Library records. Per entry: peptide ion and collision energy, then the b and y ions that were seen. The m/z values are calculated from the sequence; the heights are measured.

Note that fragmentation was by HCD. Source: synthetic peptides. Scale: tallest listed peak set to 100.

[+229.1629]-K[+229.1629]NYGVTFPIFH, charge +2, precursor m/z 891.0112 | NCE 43
156.077 100 y(1)
303.145 24 y(2)
416.229 2 y(3)
510.816 19 b(5)^2
513.282 3 y(4)
561.340 19 b(6)^2
587.428 12 b(1)
634.874 1 b(7)^2
701.471 9 b(2)
864.534 5 b(3)
921.556 13 b(4)
1020.624 6 b(5)
1121.672 5 b(6)

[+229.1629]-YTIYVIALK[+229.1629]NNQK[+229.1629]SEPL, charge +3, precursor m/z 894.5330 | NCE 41
132.102 4 y(1)
229.155 24 y(2)
393.234 75 b(1)
494.281 93 b(2)
607.365 85 b(3)
758.448 4 y(9)^2
762.484 10 b(9)^2
770.429 100 b(4)
802.487 13 y(5)
814.990 3 y(10)^2
850.509 9 y(11)^2
869.497 76 b(5)
876.527 6 b(11)^2
907.051 4 y(12)^2
940.556 7 b(12)^2
956.585 4 y(13)^2
982.581 30 b(6)
1038.117 3 y(14)^2
1044.589 8 y(7)
1053.618 24 b(7)
1158.632 12 y(8)
1166.702 7 b(8)
1515.890 4 y(9)

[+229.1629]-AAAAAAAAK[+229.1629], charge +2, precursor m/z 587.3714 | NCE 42
301.207 74 b(1)
372.244 84 b(2)
376.276 90 y(1)
443.282 92 b(3)
447.313 55 y(2)
514.319 100 b(4)
518.350 57 y(3)
585.356 68 b(5)
589.387 62 y(4)
656.393 63 b(6)
660.424 40 y(5)
727.430 57 b(7)
731.461 30 y(6)
802.498 26 y(7)
873.536 24 y(8)

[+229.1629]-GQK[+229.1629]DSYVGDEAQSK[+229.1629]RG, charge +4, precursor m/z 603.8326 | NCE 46
287.192 17 b(1)
295.203 7 y(3)^2
338.719 6 y(4)^2
386.758 9 b(3)^2
415.250 13 b(2)
438.267 39 y(6)^2
444.271 100 b(4)^2
487.787 51 b(5)^2
502.788 62 y(7)^2
569.319 53 b(6)^2
588.812 15 y(9)^2
618.853 13 b(7)^2
638.346 8 y(10)^2
704.877 61 b(9)^2
763.394 18 y(12)^2
769.399 14 b(10)^2
820.908 8 y(13)^2
875.526 10 y(6)
1119.596 9 y(8)
1176.617 18 y(9)
1275.685 9 y(10)